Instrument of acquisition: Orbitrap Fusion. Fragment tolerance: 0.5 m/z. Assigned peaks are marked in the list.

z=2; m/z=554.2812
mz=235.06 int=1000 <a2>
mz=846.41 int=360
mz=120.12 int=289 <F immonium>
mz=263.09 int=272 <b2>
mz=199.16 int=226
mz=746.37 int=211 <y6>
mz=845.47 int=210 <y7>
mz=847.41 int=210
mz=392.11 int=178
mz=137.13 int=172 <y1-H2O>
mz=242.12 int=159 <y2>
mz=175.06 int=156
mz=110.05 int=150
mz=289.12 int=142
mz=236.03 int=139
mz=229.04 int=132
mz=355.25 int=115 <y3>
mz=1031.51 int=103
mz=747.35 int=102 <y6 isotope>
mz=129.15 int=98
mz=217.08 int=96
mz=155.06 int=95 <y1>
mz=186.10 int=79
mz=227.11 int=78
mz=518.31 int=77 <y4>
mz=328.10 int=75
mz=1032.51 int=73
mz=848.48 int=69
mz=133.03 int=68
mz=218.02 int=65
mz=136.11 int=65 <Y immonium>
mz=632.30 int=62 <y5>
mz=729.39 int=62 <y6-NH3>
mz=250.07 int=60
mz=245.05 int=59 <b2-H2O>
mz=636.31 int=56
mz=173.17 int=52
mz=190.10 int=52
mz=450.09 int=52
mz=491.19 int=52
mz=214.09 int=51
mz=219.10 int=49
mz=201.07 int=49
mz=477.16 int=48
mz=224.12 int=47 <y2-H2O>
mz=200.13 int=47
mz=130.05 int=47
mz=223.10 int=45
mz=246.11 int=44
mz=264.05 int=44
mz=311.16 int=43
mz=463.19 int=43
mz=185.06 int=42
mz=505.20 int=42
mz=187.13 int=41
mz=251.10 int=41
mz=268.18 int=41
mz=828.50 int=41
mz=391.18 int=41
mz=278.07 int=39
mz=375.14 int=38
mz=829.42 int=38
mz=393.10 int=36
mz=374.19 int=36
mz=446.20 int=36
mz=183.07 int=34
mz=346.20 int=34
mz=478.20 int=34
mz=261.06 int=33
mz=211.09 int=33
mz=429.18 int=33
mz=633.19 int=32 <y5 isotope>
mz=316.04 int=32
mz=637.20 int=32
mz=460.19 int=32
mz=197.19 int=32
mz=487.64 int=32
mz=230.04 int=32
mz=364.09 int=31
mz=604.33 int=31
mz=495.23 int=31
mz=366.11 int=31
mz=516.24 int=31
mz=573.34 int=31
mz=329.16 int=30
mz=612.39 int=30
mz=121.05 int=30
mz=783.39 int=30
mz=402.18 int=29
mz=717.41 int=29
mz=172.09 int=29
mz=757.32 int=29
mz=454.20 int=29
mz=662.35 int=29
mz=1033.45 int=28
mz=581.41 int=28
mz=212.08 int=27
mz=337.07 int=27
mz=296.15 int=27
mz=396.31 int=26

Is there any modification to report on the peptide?
Yes. To be listed: a heavy SILAC label on K9.

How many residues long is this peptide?
Residue count: 9.

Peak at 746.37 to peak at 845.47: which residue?
The gap amounts to 99.10; the matching residue is valine (V) at residue mass 99.07.

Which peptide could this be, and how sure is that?
- DFVNNYLSK(+8): confident